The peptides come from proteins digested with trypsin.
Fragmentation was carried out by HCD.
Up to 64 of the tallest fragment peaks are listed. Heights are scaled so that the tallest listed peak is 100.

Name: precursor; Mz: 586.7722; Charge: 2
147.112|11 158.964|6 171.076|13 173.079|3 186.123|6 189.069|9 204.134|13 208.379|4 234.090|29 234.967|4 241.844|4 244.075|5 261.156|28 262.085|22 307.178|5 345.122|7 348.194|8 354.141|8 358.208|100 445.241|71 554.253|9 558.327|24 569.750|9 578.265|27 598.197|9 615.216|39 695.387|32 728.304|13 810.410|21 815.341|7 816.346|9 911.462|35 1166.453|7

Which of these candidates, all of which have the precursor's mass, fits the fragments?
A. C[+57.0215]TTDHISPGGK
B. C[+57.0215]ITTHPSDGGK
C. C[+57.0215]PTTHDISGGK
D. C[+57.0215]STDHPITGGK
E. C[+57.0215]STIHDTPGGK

A; C[+57.0215]TTDHISPGGK. The counts of b and y ions that match are 14 for A, 3 for B, 4 for C, 3 for D and 5 for E.

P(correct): 99%
What each peak is:
y1: 147.112
y2: 204.134
y3: 261.156
y4: 358.208
y5: 445.241
y6: 558.327
y7: 695.387
y7++: 348.194
y8: 810.410
y9: 911.462
b2: 262.085
b5: 615.216
b6: 728.304
b7: 815.341
y2-H2O: 186.123
b2-H2O: 244.075
b3-H2O: 345.122
a2: 234.090
p-NH3++: 578.265
internal TDH: 354.141